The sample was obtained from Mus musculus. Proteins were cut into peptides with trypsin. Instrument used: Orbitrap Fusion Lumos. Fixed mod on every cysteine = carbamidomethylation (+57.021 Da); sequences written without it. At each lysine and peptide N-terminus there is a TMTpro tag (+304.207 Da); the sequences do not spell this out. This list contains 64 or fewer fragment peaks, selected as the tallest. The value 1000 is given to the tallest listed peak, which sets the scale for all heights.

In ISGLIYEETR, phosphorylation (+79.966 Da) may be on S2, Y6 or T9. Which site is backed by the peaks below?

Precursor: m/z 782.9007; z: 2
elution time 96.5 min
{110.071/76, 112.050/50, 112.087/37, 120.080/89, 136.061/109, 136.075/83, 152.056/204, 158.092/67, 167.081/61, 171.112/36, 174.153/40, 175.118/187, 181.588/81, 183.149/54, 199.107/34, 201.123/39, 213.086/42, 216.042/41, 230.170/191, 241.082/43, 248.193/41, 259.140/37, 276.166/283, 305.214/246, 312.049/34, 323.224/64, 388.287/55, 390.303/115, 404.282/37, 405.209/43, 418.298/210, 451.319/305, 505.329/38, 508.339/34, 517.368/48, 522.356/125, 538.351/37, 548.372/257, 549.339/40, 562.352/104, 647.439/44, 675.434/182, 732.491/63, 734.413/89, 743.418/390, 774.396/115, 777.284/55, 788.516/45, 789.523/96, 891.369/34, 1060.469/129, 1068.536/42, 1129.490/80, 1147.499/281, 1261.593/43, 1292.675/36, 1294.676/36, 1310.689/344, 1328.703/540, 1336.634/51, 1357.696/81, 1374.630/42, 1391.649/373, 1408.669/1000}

Y6, not T9, is consistent with y2 at 276.166 and y3 at 405.209. b3 at 562.352, b4 at 675.434 and y8 at 1060.469: consistent with Y6, not with S2. Y6 is the modified position, so the peptide reads ISGLIY(ph)EETR.

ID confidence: near certain
Explained peaks: imm. R-NH3 = 112.087 | imm. Y = 136.075 | y1-NH3 = 158.092 | y1 = 175.118 | imm. Y(ph) = 216.042 | y2-NH3 = 259.140 | y2 = 276.166 | whole tag = 305.214 | a1 = 390.303 | y3 = 405.209 | b1 = 418.298 | b2 = 505.329 | b3 = 562.352 | a4 = 647.439 | b4 = 675.434 | y5 = 777.284 | b5 = 788.516 | y8 = 1060.469 | y9-H2O = 1129.490 | y9 = 1147.499